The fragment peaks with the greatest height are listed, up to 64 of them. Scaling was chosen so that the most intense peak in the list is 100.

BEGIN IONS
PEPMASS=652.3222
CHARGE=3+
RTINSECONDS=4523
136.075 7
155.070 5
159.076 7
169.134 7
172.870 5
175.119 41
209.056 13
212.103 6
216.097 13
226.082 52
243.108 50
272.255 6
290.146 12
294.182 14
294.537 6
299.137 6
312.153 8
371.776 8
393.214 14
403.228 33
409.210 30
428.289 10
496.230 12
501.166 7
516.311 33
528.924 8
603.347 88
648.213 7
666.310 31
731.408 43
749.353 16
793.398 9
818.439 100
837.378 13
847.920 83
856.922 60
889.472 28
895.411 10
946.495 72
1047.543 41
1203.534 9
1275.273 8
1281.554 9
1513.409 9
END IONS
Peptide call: NQPPVDEGATGASQSLLDR (0.99)
Modifications: none
Chemical formula: C80H131N25O32
Monoisotopic mass: 1953.9392 Da
Backbone bonds with an ion: 12 of 18
Protein: Syndecan-1 (Sdc1, P18828)
Precursor neutral mass: 1953.945 Da
Order not shown by the fragments: N1-Q2, P3-G8
Fragment annotation: 175.119 y1, 290.146 y2, 403.228 y3, 516.311 y4, 603.347 y5, 731.408 y6, 818.439 y7, 889.472 y8, 946.495 y9, 1047.543 y10, 856.922 y17^2, 243.108 b2, 837.378 b8, 847.920 y17-18^2, 226.082 b2-17, 159.076 internal-TG, 216.097 internal-SQ, 294.182 internal-PPV, 312.153 internal-PVD, 409.210 internal-PPVD

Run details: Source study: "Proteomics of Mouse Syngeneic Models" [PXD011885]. Source species: Mus musculus. Experimental condition: strain: LLCsr; tumor type: lung cancer; extract: membrane-enriched fraction. Proteins were cut into peptides with trypsin. MS/MS on Q Exactive, fragmentation by HCD.